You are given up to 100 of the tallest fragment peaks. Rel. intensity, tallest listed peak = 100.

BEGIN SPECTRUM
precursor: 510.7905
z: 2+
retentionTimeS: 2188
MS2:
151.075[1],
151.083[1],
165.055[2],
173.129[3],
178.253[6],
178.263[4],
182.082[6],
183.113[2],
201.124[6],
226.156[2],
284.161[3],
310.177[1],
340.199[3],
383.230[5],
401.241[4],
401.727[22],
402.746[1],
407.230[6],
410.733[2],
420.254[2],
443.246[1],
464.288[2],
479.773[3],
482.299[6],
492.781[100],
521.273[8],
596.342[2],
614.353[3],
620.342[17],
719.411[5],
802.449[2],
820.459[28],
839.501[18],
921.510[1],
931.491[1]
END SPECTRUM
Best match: VTTVVNPKY
Assignment confidence: confident, 99%
Modified residues: none | Theoretical neutral mass: 1019.5651 Da | Precursor error: +1.3 ppm | Backbone bonds with an ion: 8 of 8 | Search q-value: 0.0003 | From protein: Integrin beta-1 (ITGB1, P05556) | Protein positions: 787-795 | Precursor neutral mass: 1019.566 Da
Ions assigned: {"y1+": 182.082, "y2+": 310.177, "y3+": 407.230, "y4+": 521.273, "y5+": 620.342, "y6+": 719.411, "y7+": 820.459, "y7++": 410.733, "y8+": 921.510, "b2+": 201.124, "b4+": 401.241, "b6+": 614.353, "b8+": 839.501, "b8++": 420.254, "y7-H2O+": 802.449, "y7-H2O++": 401.727, "b2-H2O+": 183.113, "b3-H2O+": 284.161, "b4-H2O+": 383.230, "b5-H2O+": 482.299, "b6-H2O+": 596.342, "a2+": 173.129, "int. PK": 226.156, "int. NPK": 340.199}

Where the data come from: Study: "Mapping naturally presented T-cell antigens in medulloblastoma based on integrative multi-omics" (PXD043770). The analysed material came from Homo sapiens. The peptides went into the measurement without being digested by a protease. Mass spectrometer: Orbitrap Fusion Lumos. Fragmentation method: CID.